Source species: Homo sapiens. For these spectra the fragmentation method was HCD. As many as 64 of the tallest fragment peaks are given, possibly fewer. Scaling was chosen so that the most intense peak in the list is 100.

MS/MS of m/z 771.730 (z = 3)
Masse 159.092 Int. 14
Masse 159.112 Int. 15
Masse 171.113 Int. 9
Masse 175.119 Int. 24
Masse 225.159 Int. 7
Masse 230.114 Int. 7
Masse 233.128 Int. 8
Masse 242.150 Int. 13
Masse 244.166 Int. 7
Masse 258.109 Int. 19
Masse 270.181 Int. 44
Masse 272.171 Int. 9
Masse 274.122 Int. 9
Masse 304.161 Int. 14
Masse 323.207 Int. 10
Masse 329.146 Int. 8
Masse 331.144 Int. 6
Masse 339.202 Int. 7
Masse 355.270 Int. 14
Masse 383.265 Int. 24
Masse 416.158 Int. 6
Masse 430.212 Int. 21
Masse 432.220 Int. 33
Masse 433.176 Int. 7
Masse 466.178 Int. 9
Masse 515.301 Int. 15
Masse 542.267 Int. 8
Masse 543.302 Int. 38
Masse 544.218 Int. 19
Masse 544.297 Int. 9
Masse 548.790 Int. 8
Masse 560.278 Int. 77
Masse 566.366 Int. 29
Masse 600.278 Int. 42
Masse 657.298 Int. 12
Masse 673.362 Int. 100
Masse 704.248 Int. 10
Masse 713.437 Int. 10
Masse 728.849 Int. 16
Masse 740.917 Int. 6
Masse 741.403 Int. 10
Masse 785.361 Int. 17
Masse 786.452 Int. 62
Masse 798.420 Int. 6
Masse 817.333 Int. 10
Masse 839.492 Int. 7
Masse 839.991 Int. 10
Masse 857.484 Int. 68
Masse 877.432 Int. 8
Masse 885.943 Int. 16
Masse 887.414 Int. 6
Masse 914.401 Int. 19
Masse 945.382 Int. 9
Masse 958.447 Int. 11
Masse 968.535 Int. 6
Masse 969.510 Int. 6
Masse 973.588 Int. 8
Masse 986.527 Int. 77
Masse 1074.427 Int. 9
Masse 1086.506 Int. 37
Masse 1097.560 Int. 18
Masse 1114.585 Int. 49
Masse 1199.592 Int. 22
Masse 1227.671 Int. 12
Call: LGVLC[Carbamidomethyl]PTGC[Carbamidomethyl]QLQEALLQQER
How sure: 0.99
Modified residues: carbamidomethylation on C5 and carbamidomethylation on C9; Formula: C97H165N29O32S2; Theoretical neutral mass: 2312.1617 Da; Share of listed intensity explained: 69%; Bond coverage: 17 of 19; Source protein: Fibrinogen beta chain (FGB, P02675); Taxon: Homo sapiens; Precursor neutral mass: 2312.168 Da
Peak annotations: 171.113 (b2), 175.119 (y1), 230.114 (int(QE-CO)), 242.150 (int(QL)), 258.109 (int(QE)), 270.181 (b3), 274.122 (int(LC[Carbamidomethyl])), 304.161 (y2), 329.146 (int(QEA)), 355.270 (a4), 383.265 (b4), 416.158 (int(C[Carbamidomethyl]PTG)), 430.212 (int(GVLC[Carbamidomethyl])), 432.220 (y3), 542.267 (y4-H2O), 544.218 (int(PTGC[Carbamidomethyl]Q)), 548.790 (y9-H2O^2+), 560.278 (y4), 657.298 (int(PTGC[Carbamidomethyl]QL)), 673.362 (y5), 741.403 (b7), 786.452 (y6), 798.420 (b8), 857.484 (y7), 877.432 (y15-NH3^2+), 885.943 (y15^2+), 958.447 (b9), 986.527 (y8), 1086.506 (b10), 1097.560 (y9-NH3), 1114.585 (y9), 1199.592 (b11), 1227.671 (y10)